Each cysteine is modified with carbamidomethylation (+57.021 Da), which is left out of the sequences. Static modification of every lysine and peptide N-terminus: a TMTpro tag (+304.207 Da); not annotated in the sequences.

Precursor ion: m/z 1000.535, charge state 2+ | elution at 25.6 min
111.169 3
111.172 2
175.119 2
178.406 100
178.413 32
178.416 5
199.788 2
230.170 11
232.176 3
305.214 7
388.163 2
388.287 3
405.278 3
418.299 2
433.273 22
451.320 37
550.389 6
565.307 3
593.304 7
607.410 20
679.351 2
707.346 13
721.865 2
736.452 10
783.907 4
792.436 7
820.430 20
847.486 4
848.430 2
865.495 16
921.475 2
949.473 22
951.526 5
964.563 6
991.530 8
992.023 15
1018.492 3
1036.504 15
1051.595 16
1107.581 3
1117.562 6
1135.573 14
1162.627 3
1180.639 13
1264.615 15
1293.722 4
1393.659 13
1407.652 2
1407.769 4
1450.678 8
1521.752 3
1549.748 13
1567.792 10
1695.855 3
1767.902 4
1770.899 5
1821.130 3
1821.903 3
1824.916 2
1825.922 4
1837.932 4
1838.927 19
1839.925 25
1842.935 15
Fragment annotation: [(305.214, "intact tag"), (388.163, "CNI internal"), (405.278, "a1+"), (433.273, "b1+"), (451.320, "y1+"), (550.389, "y2+"), (565.307, "a2+"), (593.304, "b2+"), (607.410, "y3+"), (679.351, "a3+"), (707.346, "b3+"), (736.452, "y4+"), (792.436, "a4+"), (820.430, "b4+"), (847.486, "y5-H2O+"), (865.495, "y5+"), (921.475, "a5+"), (949.473, "b5+"), (964.563, "y6+"), (991.530, "prec-H2O++"), (992.023, "prec-NH3++"), (1018.492, "b6-H2O+"), (1036.504, "b6+"), (1051.595, "y7+"), (1107.581, "a7+"), (1117.562, "b7-H2O+"), (1135.573, "b7+"), (1162.627, "y8-H2O+"), (1180.639, "y8+"), (1264.615, "b8+"), (1293.722, "y9+"), (1393.659, "b9+"), (1407.769, "y10+"), (1450.678, "b10+"), (1521.752, "a11+"), (1549.748, "b11+"), (1567.792, "y11+")]
Potential peptides:
1. QCNIESVEEGVK, secure
PTMs: only the fixed ones | Chemical formula: C72[13C]14H144N18[15N]4O29S | Explained intensity: 58% | Protein match: Nuclear receptor-binding protein (NRBP1, Q9UHY1)

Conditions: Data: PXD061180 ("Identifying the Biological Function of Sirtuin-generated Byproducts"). The sample was prepared from Homo sapiens. The sample: strain: HCT116; material: cell lysate; extract: soluble fraction after 48-58 °C heat gradient; multiplexed treatments: water control, O-acetyl-ADP-ribose, ADP-ribose, nicotinamide, NAD, AMP (1 mM each). Proteins were subjected to digestion with trypsin. Tandem mass spectra were obtained on Orbitrap Fusion Lumos by means of HCD fragmentation.